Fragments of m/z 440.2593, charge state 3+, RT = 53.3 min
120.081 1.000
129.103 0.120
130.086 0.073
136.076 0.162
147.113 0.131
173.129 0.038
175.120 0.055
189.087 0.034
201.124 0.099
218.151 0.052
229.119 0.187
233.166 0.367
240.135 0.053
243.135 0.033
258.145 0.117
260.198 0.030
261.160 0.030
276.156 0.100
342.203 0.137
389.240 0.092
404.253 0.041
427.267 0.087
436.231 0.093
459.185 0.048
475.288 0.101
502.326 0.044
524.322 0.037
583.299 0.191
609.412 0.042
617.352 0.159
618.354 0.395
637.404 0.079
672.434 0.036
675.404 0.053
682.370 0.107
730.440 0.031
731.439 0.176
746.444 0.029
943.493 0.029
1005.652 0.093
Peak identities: y1 +R 175.120, y3 +FN 436.231, y4 +F 583.299, y5 +V 682.370, b4 427.267, b5 +P 524.322, b6 +I 637.404, a6 609.412, Imm-F 120.081
Candidate peptides: {"KANLPIVFFNR": "99%"}
Chemical formula: C63H99N17O14 | Share of listed intensity explained: 35% | Bonds covered: 6 of 10 | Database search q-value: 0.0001 | Order taken from the database: K1-L4, F9-N10

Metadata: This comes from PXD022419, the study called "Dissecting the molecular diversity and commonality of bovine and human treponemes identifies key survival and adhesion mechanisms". Conditions of this sample: organism: Treponema phagedenis; material: cell pellet. Proteins were subjected to digestion with trypsin. Run on Q Exactive.